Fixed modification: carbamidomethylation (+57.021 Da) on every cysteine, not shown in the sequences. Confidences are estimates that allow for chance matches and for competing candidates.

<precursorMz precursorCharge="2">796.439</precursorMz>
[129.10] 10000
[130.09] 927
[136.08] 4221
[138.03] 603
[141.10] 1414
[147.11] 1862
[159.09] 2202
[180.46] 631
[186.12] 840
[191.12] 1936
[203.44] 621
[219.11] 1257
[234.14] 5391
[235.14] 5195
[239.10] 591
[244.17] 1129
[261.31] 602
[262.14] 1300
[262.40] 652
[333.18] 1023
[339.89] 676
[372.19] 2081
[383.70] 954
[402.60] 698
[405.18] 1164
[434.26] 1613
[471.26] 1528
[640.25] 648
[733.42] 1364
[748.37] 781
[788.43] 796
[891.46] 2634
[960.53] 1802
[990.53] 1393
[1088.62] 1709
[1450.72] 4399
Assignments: {"y1-H2O": 129.10, "y1-NH3": 130.09, "y1": 147.11, "a2": 191.12, "b2": 219.11, "y2": 234.14, "b4": 405.18, "y4": 434.26, "b8": 788.43, "y10": 960.53, "y11": 1088.62}
Candidate peptides:
- AFEGVKGVAGIESLSK - 0.99
Explained intensity: 43%
Order taken from the database: A1-F2, E3-G4, G7-V8, A9-E12, S13-L14

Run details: The biological material was derived from Nitrososphaera viennensis EN76. Sample conditions: strain: EN76; material: cells; treatment: copper limitation (TETA chelator); time: 13 days; extract: TRIzol protein extract. Protease for the digest: trypsin. The spectra were recorded on Q Exactive Plus. Peaks come from MaxQuant's processed lists, in which most multiply charged fragments are given as 1+.